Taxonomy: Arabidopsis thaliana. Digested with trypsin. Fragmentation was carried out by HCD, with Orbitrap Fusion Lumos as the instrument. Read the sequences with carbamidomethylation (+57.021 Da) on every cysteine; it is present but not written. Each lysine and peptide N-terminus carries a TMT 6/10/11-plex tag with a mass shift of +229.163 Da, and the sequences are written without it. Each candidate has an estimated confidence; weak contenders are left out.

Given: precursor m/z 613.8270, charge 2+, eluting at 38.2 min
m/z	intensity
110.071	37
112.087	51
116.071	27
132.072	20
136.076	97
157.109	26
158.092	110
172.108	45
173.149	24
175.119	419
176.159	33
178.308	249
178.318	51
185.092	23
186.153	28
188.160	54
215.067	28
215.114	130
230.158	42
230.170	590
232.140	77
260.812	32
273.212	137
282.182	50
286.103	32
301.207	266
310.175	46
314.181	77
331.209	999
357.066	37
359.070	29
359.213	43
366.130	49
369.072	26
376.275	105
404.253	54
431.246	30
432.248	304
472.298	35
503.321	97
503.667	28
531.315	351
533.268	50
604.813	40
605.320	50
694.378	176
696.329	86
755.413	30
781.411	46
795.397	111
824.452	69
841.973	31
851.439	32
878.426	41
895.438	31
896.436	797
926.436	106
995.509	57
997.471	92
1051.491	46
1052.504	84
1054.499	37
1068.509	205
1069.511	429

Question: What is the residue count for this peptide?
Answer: Residue count: 9.

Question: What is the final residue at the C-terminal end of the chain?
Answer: R = arginine.

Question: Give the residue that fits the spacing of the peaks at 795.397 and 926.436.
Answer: Observed 131.039, residue mass 131.040, matched to methionine (M).

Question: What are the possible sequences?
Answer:
- AMVYSDVGR (high, 99%)

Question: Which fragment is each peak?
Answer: y1 175.119, y2 232.140, y3 331.209, y5 533.268, y6 696.329, y7 795.397, y8 926.436, b1 301.207, b2 432.248, b3 531.315, b4 694.378, b5 781.411, b6 896.436, b7 995.509, y1-H2O 157.109, y1-NH3 158.092, y2-NH3 215.114, y3-NH3 314.181, b6-H2O 878.426, a1 273.212, a2 404.253, a3 503.321, prec-H2O^2+ 604.813, int(YSD) 366.130, R-NH3 immonium 112.087, Y immonium 136.076, intact tag 230.170, prec-H2O^2+ M+1 605.320